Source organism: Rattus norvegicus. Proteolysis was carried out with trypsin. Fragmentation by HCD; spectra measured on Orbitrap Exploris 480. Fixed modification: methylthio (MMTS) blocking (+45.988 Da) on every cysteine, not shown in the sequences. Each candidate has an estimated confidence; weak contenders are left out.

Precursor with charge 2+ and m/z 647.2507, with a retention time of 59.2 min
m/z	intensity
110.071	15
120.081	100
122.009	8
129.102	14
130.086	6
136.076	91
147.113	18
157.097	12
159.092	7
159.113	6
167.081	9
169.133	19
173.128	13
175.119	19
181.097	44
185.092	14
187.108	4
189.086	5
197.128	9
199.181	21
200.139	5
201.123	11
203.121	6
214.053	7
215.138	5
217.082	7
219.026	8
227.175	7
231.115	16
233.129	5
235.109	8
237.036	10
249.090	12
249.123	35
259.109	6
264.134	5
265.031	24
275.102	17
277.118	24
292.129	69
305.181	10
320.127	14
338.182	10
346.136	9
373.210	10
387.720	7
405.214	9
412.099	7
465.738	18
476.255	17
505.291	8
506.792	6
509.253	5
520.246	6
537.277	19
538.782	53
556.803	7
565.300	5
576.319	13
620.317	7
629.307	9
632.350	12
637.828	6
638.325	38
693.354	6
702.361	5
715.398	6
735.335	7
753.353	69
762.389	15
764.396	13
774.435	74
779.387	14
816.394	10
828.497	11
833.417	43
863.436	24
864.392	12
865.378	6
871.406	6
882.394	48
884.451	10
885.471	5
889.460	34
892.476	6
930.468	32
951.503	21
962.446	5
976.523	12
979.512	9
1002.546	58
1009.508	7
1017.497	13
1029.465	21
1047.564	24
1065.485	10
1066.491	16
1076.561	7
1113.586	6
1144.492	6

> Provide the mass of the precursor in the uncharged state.
With 1.00728 as the proton mass, (m/z − 1.00728) × 2 = 1292.487 Da.

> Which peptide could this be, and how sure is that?
CDFEDTAQYR, secure, 99%

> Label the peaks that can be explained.
175.119 [y1], 338.182 [y2], 537.277 [y4], 638.325 [y5], 753.353 [y6], 882.394 [y7], 1029.465 [y8], 1144.492 [y9], 265.031 [b2], 412.099 [b3], 520.246 [y4-NH3], 620.317 [y5-H2O], 735.335 [y6-H2O], 864.392 [y7-H2O], 122.009 [a1], 237.036 [a2], 120.081 [immonium F], 136.076 [immonium Y]
Likely also present: YQLDPTASISAK (2+, m/z 647.34): 147.113 [y1], 292.129 [b2], 305.181 [y3], 405.214 [b3], 774.435 [y8], 889.460 [y9], 1002.546 [y10]